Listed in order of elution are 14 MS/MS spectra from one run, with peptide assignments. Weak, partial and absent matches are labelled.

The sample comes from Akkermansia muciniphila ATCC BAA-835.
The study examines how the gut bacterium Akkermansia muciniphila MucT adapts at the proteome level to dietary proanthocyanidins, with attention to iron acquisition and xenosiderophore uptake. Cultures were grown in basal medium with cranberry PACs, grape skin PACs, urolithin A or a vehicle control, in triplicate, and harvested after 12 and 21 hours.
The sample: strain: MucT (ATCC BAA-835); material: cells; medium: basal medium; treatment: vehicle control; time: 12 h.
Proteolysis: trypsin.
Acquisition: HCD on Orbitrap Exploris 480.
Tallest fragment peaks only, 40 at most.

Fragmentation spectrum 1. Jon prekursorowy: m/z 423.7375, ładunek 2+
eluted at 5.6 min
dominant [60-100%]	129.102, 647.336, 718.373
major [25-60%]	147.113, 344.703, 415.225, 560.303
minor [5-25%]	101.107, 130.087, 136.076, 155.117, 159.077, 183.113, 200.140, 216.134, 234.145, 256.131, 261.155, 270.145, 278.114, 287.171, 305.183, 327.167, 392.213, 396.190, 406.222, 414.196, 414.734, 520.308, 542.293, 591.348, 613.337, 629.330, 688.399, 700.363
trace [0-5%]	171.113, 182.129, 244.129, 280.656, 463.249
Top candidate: KASPASASK
Confidence in the match: almost certain, 99%
From protein: RNA polymerase sigma factor SigA (sigA, B2UM02)
Assigned peaks:
101.107,a1
129.102,y1-H2O
130.087,y1-NH3
147.113,y1
159.077,internal AS
182.129,b2-H2O
183.113,b2-NH3
200.140,b2
216.134,y2-H2O
234.145,y2
256.131,internal ASP
270.145,b3-NH3
280.656,y6++
287.171,b3
305.183,y3
327.167,internal ASPA
392.213,y4
414.196,internal PASAS
414.734,precursor-H2O++
415.225,precursor-NH3++
463.249,y5
542.293,b6
560.303,y6
613.337,b7
629.330,y7-H2O
647.336,y7
700.363,b8
718.373,y8

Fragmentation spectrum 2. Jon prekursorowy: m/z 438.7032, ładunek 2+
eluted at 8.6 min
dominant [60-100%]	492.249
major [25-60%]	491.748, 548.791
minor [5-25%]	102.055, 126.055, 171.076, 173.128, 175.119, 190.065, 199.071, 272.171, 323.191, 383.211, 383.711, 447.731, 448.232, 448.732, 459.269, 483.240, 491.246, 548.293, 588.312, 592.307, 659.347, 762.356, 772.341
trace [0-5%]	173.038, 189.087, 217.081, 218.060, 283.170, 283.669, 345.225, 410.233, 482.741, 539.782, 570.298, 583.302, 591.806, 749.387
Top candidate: NCAENGIR
Confidence in the match: almost certain, 99%
From protein: 3-isopropylmalate dehydratase large subunit (leuC, B2UPW8)
Assigned peaks:
102.055,immonium E
175.119,y1
190.065,a2
218.060,b2
345.225,y3
459.269,y4
570.298,y5-H2O
588.312,y5
659.347,y6
762.356,y7

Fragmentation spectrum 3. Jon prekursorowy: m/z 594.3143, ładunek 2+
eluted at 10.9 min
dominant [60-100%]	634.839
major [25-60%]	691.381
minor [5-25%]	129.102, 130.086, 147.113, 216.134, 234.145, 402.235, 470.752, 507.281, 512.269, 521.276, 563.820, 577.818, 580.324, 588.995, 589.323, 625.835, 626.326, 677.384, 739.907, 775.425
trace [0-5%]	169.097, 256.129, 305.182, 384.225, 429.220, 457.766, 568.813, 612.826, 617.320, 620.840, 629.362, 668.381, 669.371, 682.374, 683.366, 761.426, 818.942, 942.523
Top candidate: FRDNGPGISPK
Confidence in the match: about even, 55%
Next best: something else (about even, 45%)
Assigned peaks:
129.102,y1-H2O
130.086,y1-NH3
147.113,y1
429.220,b8++
512.269,y10-NH3++

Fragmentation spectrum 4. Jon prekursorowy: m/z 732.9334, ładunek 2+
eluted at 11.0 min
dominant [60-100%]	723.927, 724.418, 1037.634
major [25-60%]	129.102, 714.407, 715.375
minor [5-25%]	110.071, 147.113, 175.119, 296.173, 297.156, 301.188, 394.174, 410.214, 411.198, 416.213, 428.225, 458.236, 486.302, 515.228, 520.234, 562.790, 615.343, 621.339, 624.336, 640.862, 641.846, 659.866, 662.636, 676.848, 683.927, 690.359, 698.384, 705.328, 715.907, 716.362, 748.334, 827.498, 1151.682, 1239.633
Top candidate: QGKNPLIVEGKGPK
Confidence in the match: almost certain, 99%
From protein: Pyruvate flavodoxin/ferredoxin oxidoreductase domain protein (Amuc_0799, B2UQ98)
Assigned peaks:
129.102,y1-H2O
147.113,y1
296.173,b3-H2O
297.156,b3-NH3
301.188,y3
410.214,b4-H2O
411.198,b4-NH3
428.225,b4
486.302,y5
615.343,y6
621.339,b6-NH3
659.866,b13++
714.407,y7
723.927,precursor-H2O++
724.418,precursor-NH3++
827.498,y8
1037.634,y10
1151.682,y11

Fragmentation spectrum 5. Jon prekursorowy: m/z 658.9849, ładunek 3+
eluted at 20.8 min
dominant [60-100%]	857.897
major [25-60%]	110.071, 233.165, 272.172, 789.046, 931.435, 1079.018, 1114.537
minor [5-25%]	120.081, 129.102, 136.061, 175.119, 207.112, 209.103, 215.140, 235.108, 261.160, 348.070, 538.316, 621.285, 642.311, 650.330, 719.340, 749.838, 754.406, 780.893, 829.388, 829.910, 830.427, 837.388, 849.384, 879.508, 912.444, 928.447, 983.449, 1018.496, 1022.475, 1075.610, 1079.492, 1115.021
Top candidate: IFGPTRDMECACGKYKR
Confidence in the match: highly likely, 90%
From protein: DNA-directed RNA polymerase subunit beta' (rpoC, B2UQY1)
Assigned peaks:
120.081,immonium F
175.119,y1
233.165,a2
261.160,b2
754.406,y6
829.388,y14++
849.384,y15-NH3++
857.897,y15++
928.447,y8
931.435,y16++

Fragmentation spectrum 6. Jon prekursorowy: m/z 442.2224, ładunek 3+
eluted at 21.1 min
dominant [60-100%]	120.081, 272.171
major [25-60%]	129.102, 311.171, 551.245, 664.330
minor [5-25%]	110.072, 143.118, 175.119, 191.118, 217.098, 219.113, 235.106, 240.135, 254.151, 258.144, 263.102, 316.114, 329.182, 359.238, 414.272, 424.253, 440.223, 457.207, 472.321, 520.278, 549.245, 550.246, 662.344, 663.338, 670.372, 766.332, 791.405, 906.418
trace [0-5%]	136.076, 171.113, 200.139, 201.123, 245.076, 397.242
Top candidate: FDEAAKYIDPR
Confidence in the match: highly likely, 90%
From protein: NIF system FeS cluster assembly NifU N-terminal domain-containing protein (Amuc_1902, B2UNK0)
Assigned peaks:
120.081,immonium F
136.076,immonium Y
175.119,y1
200.139,internal AK
235.106,a2
245.076,internal DE
263.102,b2
272.171,y2
316.114,internal DEA
520.278,internal KYID
663.338,y5

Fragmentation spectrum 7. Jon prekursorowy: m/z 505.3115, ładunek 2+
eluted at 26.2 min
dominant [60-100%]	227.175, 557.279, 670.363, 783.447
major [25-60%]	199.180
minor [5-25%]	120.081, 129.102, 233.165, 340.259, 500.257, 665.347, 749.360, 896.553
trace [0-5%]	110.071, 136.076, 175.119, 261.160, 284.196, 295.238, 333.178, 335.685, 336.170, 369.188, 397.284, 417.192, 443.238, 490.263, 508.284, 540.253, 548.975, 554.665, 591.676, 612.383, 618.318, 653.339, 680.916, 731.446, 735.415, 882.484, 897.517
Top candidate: ILILGGGPNR
Confidence in the match: almost certain, 99%
From protein: Carbamoyl phosphate synthase large chain (carB, B2URJ1)
Assigned peaks:
175.119,y1
199.180,a2
227.175,b2
284.196,internal ILG
335.685,y7++
340.259,b3
369.188,y3-NH3
397.284,internal LILG
443.238,y4
500.257,y5
540.253,y6-NH3
557.279,y6
653.339,y7-NH3
670.363,y7
783.447,y8

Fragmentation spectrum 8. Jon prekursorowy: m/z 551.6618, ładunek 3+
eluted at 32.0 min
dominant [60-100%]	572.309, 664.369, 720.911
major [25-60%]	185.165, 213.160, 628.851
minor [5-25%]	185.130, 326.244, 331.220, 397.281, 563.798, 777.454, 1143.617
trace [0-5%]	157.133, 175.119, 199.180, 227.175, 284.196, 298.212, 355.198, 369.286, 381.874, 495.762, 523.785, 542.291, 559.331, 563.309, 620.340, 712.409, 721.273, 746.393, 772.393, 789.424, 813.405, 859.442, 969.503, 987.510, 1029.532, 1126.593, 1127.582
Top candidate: VLIAIPSGITEVERR
Confidence in the match: almost certain, 99%
From protein: Cell shape-determining protein MreB (mreB, B2UP08)
Assigned peaks:
157.133,internal IA-CO
175.119,y1
185.130,internal IA
185.165,a2
199.180,internal LI-CO
213.160,b2
227.175,internal LI
298.212,internal LIA
326.244,b3
331.220,y2
355.198,internal IPSG
369.286,a4
397.281,b4
523.785,y9++
559.331,y4
563.309,y10-H2O++
563.798,y10-NH3++
572.309,y10++
620.340,y11-NH3++
628.851,y11++
664.369,y12++
720.911,y13++
772.393,y6-NH3
777.454,y14++
789.424,y6
1029.532,y9-NH3
1126.593,y10-NH3
1143.617,y10

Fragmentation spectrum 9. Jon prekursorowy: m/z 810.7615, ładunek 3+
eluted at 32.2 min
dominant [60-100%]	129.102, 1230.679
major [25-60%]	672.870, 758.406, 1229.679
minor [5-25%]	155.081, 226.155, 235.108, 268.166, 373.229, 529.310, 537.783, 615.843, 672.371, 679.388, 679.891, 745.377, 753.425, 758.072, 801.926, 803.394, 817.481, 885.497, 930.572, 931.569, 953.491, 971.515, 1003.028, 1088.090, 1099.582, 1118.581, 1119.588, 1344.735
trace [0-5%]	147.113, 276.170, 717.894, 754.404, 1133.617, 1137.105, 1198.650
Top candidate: ASPGLVENLDVHVSSYGSVMKLK
Confidence in the match: highly likely, 90%
From protein: Ribosome-recycling factor (frr, B2UKL9)
Assigned peaks:
129.102,y1-H2O
147.113,y1
717.894,y13++
758.072,y21+++
758.406,y21+++ isotope
953.491,y17++
1003.028,y18++
1088.090,y20++
1099.582,y10
1198.650,y11
Apparently also in the isolation window: DFKPSDLPPYTLVK (2+), giving b7 803.394, y7 817.481, y8 930.572, y11 1229.679

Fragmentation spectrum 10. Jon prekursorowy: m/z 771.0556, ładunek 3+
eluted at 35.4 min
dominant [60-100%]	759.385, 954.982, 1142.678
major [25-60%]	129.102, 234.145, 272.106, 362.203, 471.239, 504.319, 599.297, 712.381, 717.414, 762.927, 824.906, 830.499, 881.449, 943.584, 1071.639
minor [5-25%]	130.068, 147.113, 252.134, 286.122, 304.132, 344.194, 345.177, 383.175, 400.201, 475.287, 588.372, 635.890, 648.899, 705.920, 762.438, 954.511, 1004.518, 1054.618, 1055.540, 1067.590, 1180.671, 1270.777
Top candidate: VCTVFLMPPRDTAELSSSMVK
Confidence in the match: highly likely, 90%
From protein: Phosphopantetheine adenylyltransferase (coaD, B2UMK0)
Assigned peaks:
129.102,y1-H2O
147.113,y1
286.122,b3-H2O
304.132,b3
759.385,y14++
824.906,y15++
881.449,y16++
954.982,y17++
1004.518,y18++

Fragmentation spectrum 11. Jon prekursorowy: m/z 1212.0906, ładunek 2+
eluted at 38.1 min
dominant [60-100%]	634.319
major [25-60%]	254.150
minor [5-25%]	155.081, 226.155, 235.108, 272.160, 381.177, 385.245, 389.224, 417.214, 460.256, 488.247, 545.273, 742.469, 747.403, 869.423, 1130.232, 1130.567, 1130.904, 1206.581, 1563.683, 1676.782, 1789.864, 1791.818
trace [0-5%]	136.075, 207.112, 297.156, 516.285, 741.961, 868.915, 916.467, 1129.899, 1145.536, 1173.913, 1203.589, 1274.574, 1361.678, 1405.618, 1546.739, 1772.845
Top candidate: GTLLMENDSDETKEILPGVYAGA
Confidence in the match: highly likely, 90%
From protein: UTP--glucose-1-phosphate uridylyltransferase (Amuc_1741, B2UMK3)
Assigned peaks:
136.075,immonium Y
155.081,internal PG
207.112,internal YA-CO
235.108,internal YA
254.150,b3-H2O
272.160,b3
381.177,y4
385.245,b4
417.214,internal PGVY
488.247,internal PGVYA
516.285,b5
545.273,internal PGVYAG
634.319,y7
747.403,y8
1563.683,b14
1676.782,b15
1789.864,b16

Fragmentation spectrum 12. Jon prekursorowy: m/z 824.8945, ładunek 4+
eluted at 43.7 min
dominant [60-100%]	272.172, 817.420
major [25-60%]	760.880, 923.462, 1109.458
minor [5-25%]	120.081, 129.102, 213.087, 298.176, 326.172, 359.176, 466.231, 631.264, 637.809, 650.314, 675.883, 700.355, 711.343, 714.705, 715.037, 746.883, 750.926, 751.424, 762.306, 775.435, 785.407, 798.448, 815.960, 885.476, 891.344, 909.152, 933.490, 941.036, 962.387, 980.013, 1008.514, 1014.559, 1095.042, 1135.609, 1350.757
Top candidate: GREVISPGHPEDFVLPDLGTAFAEMDEDPR
Confidence in the match: highly likely, 90%
From protein: Protein translocase subunit SecA (secA, B2UPV6)
Assigned peaks:
120.081,immonium F
213.087,internal PD
272.172,y2
298.176,internal ISP
326.172,internal LPD
631.264,y5
637.809,b12++
711.343,b13++
760.880,b14++
762.306,y6
817.420,b15++
891.344,y7
923.462,b17++
933.490,b9
962.387,y8
1008.514,b19++
1109.458,y9

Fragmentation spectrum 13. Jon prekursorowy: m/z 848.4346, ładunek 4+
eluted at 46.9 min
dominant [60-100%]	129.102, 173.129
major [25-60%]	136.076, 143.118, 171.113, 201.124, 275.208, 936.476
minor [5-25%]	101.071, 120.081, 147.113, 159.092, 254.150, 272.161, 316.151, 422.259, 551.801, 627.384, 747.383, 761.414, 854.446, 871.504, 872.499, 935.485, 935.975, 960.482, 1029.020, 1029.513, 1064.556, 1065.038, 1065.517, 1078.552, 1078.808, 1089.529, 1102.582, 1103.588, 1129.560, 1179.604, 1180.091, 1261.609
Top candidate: TVLKANPFYTEAWYTLFKQEPQDLMGATK
Confidence in the match: highly likely, 90%
From protein: Uncharacterized protein (Amuc_2112, B2UPP3)
Assigned peaks:
101.071,immonium Q
120.081,immonium F
129.102,y1-H2O
136.076,immonium Y
147.113,y1
159.092,immonium W
173.129,a2
201.124,b2
627.384,b6
871.504,b8
935.485,y16++
960.482,y9
1089.529,y10

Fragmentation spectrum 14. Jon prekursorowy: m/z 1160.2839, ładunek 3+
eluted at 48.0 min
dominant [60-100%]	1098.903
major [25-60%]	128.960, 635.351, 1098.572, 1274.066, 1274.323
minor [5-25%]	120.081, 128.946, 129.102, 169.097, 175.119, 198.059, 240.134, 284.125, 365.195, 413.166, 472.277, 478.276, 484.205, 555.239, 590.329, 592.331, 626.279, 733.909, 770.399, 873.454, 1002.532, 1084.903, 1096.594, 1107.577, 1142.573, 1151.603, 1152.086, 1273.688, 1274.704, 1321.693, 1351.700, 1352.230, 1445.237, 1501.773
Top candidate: NIHILADQNPDEALSIMDSYLKKNGLLPEVK
Confidence in the match: about even, 60%
Next best: something else (about even, 40%)
Assigned peaks:
129.102,y1-H2O
365.195,b3
472.277,y4
478.276,b4
1098.572,b10-H2O
1351.700,y24++